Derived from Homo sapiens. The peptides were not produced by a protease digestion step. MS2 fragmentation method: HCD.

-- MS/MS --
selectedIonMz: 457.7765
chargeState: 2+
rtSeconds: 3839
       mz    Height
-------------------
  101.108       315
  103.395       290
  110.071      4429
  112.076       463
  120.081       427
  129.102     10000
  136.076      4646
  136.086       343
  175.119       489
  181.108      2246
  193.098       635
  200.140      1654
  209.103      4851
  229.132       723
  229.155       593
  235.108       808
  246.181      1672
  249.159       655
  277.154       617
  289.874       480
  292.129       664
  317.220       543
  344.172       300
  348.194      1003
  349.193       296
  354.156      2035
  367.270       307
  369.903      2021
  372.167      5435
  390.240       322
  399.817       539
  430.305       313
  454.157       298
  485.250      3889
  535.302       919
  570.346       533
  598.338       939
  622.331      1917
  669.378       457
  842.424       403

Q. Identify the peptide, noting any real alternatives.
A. HAYIIAKV
P(correct): 99%

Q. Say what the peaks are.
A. y2 = 246.181; y3 = 317.220; y4 = 430.305; b2 = 209.103; b3 = 372.167; b4 = 485.250; b5 = 598.338; b6 = 669.378; y2-NH3 = 229.155; b3-H2O = 354.156; a2 = 181.108; a3 = 344.172; internal AK = 200.140; internal AY = 235.108; internal YI-CO = 249.159; internal YI = 277.154; internal AYI = 348.194; internal YII = 390.240; imm(K) = 101.108; imm(H) = 110.071; imm(Y) = 136.076

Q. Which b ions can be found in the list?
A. b2, b3, b4, b5 and b6.